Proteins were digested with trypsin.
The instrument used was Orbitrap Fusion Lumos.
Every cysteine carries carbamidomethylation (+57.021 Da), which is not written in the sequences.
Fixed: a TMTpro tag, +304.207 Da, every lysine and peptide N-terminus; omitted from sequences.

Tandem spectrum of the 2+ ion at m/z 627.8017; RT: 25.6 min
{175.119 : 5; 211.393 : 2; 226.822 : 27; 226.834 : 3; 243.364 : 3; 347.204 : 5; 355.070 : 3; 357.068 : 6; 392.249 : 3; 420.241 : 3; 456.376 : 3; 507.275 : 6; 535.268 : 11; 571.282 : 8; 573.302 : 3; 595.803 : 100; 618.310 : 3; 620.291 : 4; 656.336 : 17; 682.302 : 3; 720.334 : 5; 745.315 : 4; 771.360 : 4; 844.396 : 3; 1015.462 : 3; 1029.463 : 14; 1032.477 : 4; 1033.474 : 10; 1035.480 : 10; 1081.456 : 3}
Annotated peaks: 175.119 y1 +R | 347.204 y3 +AT | 573.302 y5 +PE | 720.334 y6 +M[Oxidation] | 420.241 b1 +D | 535.268 b2 +D | 682.302 b3 +M[Oxidation] | 656.336 y6-CH4SO | 771.360 y7-CH4SO | 618.310 b3-CH4SO | 844.396 b5-CH4SO | 392.249 a1 | 507.275 a2 | 595.803 p-CH4SO²⁺
Sequence: DDM[Oxidation]PEATR
P(correct): 0.99
Modifications: oxidation on M3
Share of listed intensity explained: 61%
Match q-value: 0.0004
Neutral mass: 1253.589 Da
Residues the ladder does not order: P4-E5, A6-T7